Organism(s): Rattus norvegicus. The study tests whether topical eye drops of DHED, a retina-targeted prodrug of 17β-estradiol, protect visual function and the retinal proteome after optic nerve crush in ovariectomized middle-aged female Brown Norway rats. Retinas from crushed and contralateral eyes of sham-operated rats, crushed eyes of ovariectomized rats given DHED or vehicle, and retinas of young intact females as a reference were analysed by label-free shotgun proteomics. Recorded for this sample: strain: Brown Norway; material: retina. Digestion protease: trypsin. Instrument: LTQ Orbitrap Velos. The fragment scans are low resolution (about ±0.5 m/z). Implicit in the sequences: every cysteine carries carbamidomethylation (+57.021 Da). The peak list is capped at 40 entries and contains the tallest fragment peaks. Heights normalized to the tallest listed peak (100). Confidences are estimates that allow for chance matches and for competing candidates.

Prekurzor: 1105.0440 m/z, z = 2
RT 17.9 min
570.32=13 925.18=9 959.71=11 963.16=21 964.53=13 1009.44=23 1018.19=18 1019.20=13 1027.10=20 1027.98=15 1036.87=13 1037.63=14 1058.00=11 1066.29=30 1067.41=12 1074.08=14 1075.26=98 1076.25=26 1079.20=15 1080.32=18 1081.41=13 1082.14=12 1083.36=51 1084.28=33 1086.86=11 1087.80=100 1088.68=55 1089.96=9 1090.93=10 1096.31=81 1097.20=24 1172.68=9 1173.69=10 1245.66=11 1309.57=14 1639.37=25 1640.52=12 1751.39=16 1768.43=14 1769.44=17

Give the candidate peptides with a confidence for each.
HFREWGSHAHTFQVQSVR
Conf.: very high, 99%
Close rivals: none

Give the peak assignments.
963.16 is y16^2 | 964.53 is y8 | 1080.32 is a9 | 1096.31 is p-18^2 | 1309.57 is y11 | 1639.37 is y14 | 1640.52 is y14 isotope | 1768.43 is y15 | 1769.44 is y15 isotope